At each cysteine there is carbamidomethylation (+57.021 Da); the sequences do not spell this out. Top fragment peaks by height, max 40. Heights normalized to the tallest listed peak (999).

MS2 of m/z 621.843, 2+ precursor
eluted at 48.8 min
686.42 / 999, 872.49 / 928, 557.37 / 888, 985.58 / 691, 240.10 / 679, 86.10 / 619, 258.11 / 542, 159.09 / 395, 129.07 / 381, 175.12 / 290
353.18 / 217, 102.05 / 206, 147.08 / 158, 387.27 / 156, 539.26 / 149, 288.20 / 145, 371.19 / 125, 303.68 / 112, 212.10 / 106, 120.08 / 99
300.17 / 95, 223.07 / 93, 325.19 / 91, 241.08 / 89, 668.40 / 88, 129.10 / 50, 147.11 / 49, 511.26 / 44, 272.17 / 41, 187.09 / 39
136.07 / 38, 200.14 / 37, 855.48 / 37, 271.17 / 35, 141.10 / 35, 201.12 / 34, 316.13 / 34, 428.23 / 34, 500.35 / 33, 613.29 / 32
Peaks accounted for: 86.10: imm. L/I; 102.05: a(1); 159.09: imm. W; 175.12: y(1); 240.10: b(2)-H2O; 241.08: b(2)-NH3; 258.11: b(2); 271.17: y(2)-NH3; 272.17: internal LW-CO; 288.20: y(2); 300.17: internal LW; 316.13: internal WE; 353.18: b(3)-H2O; 371.19: b(3); 387.27: y(3); 428.23: y(7)-NH3^2+; 500.35: y(4); 539.26: b(4)-H2O; 557.37: y(5); 668.40: y(6)-H2O; 686.42: y(6); 855.48: y(7)-NH3; 872.49: y(7); 985.58: y(8)
Peptide: EQLWEGLVLR 99%
Modified residues: none; Formula: C57H91N15O16; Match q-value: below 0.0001; Protein match: DUF1857 family protein (DF015_32500, A0AB74CZ82); Position in protein: 22-31; Measured neutral mass: 1241.671 Da; Stretches of unproven order: E1-Q2

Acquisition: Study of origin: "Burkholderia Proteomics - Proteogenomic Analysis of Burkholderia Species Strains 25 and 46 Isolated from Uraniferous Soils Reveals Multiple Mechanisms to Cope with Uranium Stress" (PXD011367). Material from Burkholderia sp. H5.7(2011) was analysed. Experimental condition: strain: SRS-46; genome: SAMN08567954; material: cells; treatment: uranyl nitrate; dose: 1000 µM uranium; time: 1 day; medium: 4 M medium with 0.04% yeast extract. The digestion used trypsin. The mass spectrometer used for acquisition was Q Exactive.